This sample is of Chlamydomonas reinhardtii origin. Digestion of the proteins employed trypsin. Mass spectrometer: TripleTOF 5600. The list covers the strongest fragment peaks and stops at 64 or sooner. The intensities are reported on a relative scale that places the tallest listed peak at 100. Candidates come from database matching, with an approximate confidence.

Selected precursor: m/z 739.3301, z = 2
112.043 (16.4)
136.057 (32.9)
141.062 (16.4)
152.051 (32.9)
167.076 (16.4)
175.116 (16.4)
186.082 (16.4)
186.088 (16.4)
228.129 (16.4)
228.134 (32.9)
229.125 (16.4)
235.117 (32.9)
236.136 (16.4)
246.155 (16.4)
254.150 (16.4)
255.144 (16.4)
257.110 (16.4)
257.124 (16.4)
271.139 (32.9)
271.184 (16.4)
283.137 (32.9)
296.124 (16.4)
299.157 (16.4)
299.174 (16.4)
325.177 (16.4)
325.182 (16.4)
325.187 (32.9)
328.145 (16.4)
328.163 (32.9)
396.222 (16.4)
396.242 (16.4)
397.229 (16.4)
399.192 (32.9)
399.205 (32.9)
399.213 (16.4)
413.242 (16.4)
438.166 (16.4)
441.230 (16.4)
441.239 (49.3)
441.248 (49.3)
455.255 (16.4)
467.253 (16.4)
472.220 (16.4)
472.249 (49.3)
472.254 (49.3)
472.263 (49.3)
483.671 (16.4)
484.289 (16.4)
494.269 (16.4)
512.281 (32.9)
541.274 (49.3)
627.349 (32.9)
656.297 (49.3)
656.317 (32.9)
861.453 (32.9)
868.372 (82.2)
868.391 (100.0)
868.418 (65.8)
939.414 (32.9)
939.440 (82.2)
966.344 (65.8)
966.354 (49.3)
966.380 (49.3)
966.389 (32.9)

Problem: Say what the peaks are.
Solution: 175.12: y1 +R; 246.16: y2 +A; 472.25: y4 +PE; 966.35: y8; 228.13: b3 +LGG; 299.17: b4 +A; 441.25: b6 +AA; 512.28: b7 +A; 229.13: y2-NH3; 541.27: y5-H3PO4; 656.30: y6-H3PO4; 868.37: y8-H3PO4; 939.41: y9-H3PO4; 494.27: b7-H2O; 484.29: a7; 186.09: int GGA; 257.12: int GGAA; 271.14: int GAAA

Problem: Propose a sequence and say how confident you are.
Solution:
  LGGAAAAPDDS(ph)PEAR, 99%

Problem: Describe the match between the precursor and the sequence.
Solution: The mass error is +14.2 ppm, as the calculated m/z is 739.3196.

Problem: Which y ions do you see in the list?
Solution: y1, y2, y4 and y8.

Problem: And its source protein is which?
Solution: Uncharacterized protein (CHLRE_12g554850v5, A8IYP5), residues 122 to 136.